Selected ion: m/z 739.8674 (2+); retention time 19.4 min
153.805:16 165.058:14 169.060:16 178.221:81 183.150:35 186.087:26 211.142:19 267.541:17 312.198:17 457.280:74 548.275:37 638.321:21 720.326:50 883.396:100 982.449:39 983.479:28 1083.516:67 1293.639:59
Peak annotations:
548.28  y5
720.33  y7 +GD
883.40  y8 +Y
982.45  y9 +V
1083.52  y10 +T
1293.64  y12 +PL
186.09  b2 +GQ
638.32  y12-18^2+
169.06  b2-17
183.15  int. PL-28
211.14  int. PL
Call: GQPLTVYGDGSQTR - strong
Mods: none | Chemical formula: C62H99N19O23 | Monoisotopic mass: 1477.7161 Da | Explained intensity: 65% | Neutral mass: 1477.720 Da | Order not shown by the fragments: G1-Q2, P3-L4, G8-D9, G10-R14

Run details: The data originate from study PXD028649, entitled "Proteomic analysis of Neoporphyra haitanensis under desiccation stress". Sample from Pyropia haitanensis. The sample: material: thalli; treatment: hydrated (control). Proteolysis was carried out with trypsin. Spectra were acquired by HCD fragmentation; the instrument was Orbitrap Fusion Lumos.